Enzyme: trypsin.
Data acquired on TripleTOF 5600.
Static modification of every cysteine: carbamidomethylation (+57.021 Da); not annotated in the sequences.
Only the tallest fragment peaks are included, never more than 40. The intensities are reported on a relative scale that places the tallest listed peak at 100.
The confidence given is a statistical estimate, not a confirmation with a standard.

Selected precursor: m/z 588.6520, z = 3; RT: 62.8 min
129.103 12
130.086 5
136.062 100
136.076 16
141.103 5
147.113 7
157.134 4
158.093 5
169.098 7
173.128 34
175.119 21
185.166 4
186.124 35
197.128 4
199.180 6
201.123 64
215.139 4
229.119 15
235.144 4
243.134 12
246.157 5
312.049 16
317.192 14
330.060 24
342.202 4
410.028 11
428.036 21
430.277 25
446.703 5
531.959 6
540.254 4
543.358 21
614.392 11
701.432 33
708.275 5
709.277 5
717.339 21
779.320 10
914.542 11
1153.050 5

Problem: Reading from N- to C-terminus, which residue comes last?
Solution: Arginine [R].

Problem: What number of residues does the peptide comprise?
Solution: Residue count: 18.

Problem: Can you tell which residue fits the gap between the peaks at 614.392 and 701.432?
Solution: The gap equals 87.040 and corresponds to serine (S), which has a residue mass of 87.032.

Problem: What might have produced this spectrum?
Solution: TVLAGQS[Phospho]LGGVSALIAAR
Probability correct: 0.99

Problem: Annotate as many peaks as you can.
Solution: 158.093 y1-17, 173.128 a2, 175.119 y1, 201.123 b2, 246.157 y2, 317.192 y3, 430.277 y4, 543.358 y5, 614.392 y6, 701.432 y7, 914.542 y10

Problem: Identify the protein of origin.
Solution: Esterase family protein (fes_3, A0A367U5T6), residues 285 to 302 (other genes whose proteins hold it: 9).

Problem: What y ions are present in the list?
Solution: y1, y2, y3, y4, y5, y6, y7 and y10.

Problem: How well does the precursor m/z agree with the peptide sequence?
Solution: The theoretical value, m/z 588.6520, yields a relative error of 0.0 ppm.

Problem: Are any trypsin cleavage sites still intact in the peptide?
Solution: None.